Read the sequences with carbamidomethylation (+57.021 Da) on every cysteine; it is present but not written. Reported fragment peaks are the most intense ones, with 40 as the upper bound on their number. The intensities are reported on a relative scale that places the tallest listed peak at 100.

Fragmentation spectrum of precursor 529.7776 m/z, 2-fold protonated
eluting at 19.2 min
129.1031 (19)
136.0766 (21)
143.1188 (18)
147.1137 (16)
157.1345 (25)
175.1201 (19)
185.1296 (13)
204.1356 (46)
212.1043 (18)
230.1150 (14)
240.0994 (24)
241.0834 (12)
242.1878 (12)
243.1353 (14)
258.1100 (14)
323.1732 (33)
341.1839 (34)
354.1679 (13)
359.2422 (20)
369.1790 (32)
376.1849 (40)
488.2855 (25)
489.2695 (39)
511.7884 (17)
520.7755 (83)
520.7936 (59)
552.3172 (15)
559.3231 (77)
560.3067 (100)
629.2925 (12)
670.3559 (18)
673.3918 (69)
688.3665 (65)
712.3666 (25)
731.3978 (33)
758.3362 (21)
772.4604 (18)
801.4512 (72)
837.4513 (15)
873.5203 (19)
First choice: QELEAELAR
Estimated confidence: 0.99
PTMs: none
Molecular formula: C44H75N13O17
Monoisotopic mass: 1057.5404 Da
Intensity explained: 37%
Bonds covered: 6 of 8
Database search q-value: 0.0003
Source protein: Exonuclease SbcC (KsCSTR_07100, Q1PZM2)
Location: 195-203
Observed mass: 1057.541 Da
Peptide ends: one end was not made by the enzyme
Peaks accounted for: y1 (175.12), a2 (230.12), b2-H2O (240.10), b2-NH3 (241.08), b2 (258.11), b3-NH3 (354.17), y3 (359.24), y4 (488.29), prec-H2O++ (520.78), y5 (559.32), y6-H2O (670.36), y6 (688.37), y7 (801.45)

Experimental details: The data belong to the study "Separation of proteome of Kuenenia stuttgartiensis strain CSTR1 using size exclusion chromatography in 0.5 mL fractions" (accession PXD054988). Species of origin: Candidatus Kuenenia stuttgartensis. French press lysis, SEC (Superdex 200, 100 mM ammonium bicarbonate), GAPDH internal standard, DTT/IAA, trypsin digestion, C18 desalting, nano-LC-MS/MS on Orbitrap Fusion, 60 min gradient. Conditions of this sample: run type: fraction series; strain: CSTR1; material: cell extract; extract: size exclusion fraction F4 (0.5 mL); fraction: F4. Protein digestion was performed with trypsin. Instrument: Orbitrap Fusion, HCD.